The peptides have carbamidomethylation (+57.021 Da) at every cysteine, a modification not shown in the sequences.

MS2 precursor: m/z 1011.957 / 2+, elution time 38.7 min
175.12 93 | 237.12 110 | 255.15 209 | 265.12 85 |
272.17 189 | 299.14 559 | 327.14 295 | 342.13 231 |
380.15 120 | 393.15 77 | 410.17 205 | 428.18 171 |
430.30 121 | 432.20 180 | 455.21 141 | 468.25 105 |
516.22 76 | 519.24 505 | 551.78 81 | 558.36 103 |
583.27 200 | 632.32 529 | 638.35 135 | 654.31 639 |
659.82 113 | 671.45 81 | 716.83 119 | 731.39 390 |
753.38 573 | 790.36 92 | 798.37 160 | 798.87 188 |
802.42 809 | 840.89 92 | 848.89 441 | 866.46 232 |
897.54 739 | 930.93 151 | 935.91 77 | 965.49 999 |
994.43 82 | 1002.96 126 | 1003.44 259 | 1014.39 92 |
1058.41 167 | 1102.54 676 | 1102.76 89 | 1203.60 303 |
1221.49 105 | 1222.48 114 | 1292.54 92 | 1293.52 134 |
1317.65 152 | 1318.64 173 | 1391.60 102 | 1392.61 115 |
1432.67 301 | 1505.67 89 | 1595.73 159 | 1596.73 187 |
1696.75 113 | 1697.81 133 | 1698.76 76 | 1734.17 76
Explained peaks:
965.49,y(8)
802.42,y(7)
1102.54,y(9)
299.14,a(2)
632.32,y(5)
519.24,y(4)
848.89,y(14) 2+
731.39,y(6)
1203.60,y(10)
1432.67,y(12)
327.14,b(2)
1003.44,prec-NH3 2+
255.15,y(2)-NH3
410.17,b(3)-H2O
272.17,y(2)
798.87,y(13) 2+ iso1
1596.73,y(13) iso1
432.20,y(3)
1318.64,y(11) iso1
428.18,b(3)
1058.41,b(8)
798.37,y(13) 2+
1595.73,y(13)
1317.65,y(11)
1002.96,prec-H2O 2+
380.15,TYD internal
716.83,y(12) 2+
1392.61,b(11) iso1
237.12,YT-CO internal
1221.49,b(9)
1391.60,b(11)
175.12,y(1)
1292.54,b(10)
265.12,YT internal
551.78,y(9) 2+
516.22,NTHY internal
Candidates, best first:
#1 YYTYDNTHYAVISCPR | 99%
Mods: only the fixed ones
Explained intensity: 66%
Bond coverage: 14 of 15
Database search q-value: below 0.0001

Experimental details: Digestion was done with trypsin. Note that fragmentation was by HCD.